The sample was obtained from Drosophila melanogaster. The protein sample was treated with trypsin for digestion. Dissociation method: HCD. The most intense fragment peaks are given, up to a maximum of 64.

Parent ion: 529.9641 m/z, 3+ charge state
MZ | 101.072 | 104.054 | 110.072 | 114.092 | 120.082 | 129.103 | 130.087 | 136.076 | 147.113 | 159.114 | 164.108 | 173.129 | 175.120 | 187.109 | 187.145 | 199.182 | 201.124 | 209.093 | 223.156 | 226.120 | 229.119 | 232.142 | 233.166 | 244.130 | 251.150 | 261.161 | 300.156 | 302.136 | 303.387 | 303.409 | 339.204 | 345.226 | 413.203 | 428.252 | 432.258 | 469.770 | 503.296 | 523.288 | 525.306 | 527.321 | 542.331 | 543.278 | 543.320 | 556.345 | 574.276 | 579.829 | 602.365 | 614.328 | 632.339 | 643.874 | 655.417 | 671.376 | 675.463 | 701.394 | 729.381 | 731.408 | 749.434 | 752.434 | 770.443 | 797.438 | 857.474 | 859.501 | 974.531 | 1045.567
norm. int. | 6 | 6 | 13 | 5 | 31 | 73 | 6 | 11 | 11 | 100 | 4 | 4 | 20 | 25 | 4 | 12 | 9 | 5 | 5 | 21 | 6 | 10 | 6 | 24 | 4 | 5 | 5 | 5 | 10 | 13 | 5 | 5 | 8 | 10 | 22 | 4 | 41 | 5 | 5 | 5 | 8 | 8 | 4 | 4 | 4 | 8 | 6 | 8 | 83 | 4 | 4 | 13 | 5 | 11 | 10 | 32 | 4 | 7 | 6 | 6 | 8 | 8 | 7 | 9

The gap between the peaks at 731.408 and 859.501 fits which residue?
For a gap of 128.093, the match is lysine (K), with residue mass 128.095.

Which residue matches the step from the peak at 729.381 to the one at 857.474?
A difference of 128.093 is observed; it matches lysine (K), residue mass 128.095.

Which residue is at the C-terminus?
Arginine [R].

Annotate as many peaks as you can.
175.120 y_1, 232.142 y_2, 345.226 y_3, 432.258 y_4, 503.296 y_5, 632.339 y_6, 731.408 y_7, 859.501 y_8, 974.531 y_9, 1045.567 y_10, 523.288 y_10++, 579.829 y_11++, 643.874 y_12++, 701.394 y_13++, 187.109 b_2, 302.136 b_3, 543.320 b_5, 729.381 b_7, 857.474 b_8, 614.328 y_6-H2O, 413.203 b_4-NH3, 525.306 b_5-H2O, 469.770 b_9-H2O++, 159.114 a_2, 173.129 SL-CO internal, 201.124 SL internal, 229.119 VE internal, 244.130 DK internal, 300.156 LAD internal, 428.252 DKLA internal

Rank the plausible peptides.
SVDKLADKVEASLGR, 0.99

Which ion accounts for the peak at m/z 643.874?
The peak at m/z 643.874 belongs to y_12++, i.e. the last 12 residues (KLADKVEASLGR), charge 2+.

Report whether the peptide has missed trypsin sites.
Cleavage did not occur after K4 and K8; the total is 2.

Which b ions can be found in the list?
b2, b3, b5, b7 and b8.

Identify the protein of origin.
RE45833p (Fundc1, Q9VL16), residues 75 to 89.